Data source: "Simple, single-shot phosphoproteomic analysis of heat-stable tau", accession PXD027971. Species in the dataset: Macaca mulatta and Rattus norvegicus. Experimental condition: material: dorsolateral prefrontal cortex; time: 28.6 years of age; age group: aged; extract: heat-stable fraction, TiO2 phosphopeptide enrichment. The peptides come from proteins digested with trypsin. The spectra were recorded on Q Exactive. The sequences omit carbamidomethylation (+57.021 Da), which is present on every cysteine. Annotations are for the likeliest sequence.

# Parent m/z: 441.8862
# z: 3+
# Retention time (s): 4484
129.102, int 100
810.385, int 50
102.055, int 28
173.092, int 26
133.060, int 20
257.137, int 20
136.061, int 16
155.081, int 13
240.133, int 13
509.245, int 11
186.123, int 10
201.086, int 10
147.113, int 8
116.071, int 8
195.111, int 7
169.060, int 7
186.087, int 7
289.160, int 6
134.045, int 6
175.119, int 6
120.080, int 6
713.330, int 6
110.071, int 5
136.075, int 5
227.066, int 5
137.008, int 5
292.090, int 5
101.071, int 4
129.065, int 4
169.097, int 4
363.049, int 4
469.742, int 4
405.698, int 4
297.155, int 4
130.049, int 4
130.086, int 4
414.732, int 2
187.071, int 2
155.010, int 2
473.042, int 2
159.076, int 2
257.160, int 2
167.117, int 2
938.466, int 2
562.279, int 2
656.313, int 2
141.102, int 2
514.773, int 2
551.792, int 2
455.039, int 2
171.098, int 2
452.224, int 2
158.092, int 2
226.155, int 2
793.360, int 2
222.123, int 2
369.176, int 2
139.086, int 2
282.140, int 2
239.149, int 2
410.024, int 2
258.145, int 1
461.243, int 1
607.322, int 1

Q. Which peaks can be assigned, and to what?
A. y1 175.119, y3 289.160, y4 452.224, y5 509.245, y6 656.313, y7 713.330, y8 810.385, y8^2+ 405.698, y9 938.466, y9^2+ 469.742, y11^2+ 562.279, b2 201.086, y1-NH3 158.092, y8-NH3 793.360, b6-H2O^2+ 297.155, a2 173.092, imm Q 101.071, imm E 102.055, imm F 120.080, imm Y 136.075

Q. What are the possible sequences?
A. {"AEGQKPGFGYGGR": "99%"}